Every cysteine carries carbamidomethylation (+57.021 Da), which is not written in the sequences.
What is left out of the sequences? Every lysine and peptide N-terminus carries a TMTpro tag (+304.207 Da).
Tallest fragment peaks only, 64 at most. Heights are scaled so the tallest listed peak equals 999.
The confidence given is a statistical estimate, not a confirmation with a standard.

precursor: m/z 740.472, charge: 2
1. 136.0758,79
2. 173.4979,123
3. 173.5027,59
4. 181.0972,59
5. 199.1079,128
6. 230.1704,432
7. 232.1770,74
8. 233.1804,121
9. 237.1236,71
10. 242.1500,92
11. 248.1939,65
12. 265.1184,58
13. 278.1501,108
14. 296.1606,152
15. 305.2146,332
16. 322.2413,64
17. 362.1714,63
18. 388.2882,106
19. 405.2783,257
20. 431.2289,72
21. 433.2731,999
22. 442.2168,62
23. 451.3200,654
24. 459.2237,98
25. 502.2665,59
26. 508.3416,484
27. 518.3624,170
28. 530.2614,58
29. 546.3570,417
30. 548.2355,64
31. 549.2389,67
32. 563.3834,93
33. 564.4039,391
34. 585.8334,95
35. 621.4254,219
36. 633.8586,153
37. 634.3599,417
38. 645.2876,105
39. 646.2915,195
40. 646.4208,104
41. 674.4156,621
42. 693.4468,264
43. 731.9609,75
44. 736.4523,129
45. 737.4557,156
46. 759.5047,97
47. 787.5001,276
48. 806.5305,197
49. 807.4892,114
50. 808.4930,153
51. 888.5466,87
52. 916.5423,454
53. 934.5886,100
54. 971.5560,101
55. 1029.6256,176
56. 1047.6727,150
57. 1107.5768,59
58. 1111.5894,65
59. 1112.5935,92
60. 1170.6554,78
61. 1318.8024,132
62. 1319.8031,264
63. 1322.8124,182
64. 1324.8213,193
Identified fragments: y1 451.3200, y2 564.4039, y3 693.4468, y4 806.5305, y5 934.5886, y6 1047.6727, b1 433.2731, b2 546.3570, b3 674.4156, b4 787.5001, b5 916.5423, b6 1029.6256, a1 405.2783, a2 518.3624, a3 646.4208, a4 759.5047, a5 888.5466, precursor-NH3(2+) 731.9609, internal LQ 242.1500, cleaved tag 305.2146
Peptide matches: {"QLQLELK": "confident, 99%"}
Theoretical neutral mass: 1478.9318 Da
Bond coverage: 6 of 6
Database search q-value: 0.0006
Protein's organism: Rattus norvegicus

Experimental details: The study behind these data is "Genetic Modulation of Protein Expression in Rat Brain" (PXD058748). The sample was taken from Rattus norvegicus. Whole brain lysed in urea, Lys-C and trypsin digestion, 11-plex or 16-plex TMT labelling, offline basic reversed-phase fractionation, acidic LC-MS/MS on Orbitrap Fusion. Experimental condition: material: whole brain. The digestion used trypsin. Spectra were recorded on Orbitrap Fusion using HCD fragmentation.